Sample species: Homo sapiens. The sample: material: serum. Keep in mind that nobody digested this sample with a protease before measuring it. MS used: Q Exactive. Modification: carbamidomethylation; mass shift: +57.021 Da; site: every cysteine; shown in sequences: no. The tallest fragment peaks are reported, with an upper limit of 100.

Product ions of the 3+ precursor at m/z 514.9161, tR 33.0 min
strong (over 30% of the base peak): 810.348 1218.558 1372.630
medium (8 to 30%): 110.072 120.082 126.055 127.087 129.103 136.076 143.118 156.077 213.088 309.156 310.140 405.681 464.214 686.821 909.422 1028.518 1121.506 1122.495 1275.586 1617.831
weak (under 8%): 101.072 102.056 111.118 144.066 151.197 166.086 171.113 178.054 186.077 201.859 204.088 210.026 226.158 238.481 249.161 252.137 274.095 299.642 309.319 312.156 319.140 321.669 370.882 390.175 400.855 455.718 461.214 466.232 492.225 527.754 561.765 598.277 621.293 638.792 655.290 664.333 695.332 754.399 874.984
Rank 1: GLPGPPDVPDHAAYH [99%]
Mods: none | Elemental formula: C70H99N19O21 | Theoretical neutral mass: 1541.7263 Da | Error: +0.1 ppm | Explained intensity: 68% | Bond coverage: 11 of 14 | Protein match: Inter-alpha-trypsin inhibitor heavy chain H4 (ITIH4, Q14624) | Residues: 671-685 | Species: Homo sapiens
Peak assignments: [(156.077, "y1"), (319.140, "y2"), (390.175, "y3"), (461.214, "y4"), (598.277, "y5"), (299.642, "y5^2+"), (810.348, "y7"), (405.681, "y7^2+"), (909.422, "y8"), (1121.506, "y10"), (1218.558, "y11"), (1275.586, "y12"), (1372.630, "y13"), (686.821, "y13^2+"), (171.113, "b2"), (143.118, "a2"), (213.088, "int PD"), (252.137, "int PGP"), (310.140, "int PPD"), (312.156, "int PDV"), (464.214, "int PGPPD"), (492.225, "int PDHAA"), (621.293, "int PPDVPD"), (655.290, "int PDHAAY"), (110.072, "imm(H)"), (136.076, "imm(Y)")]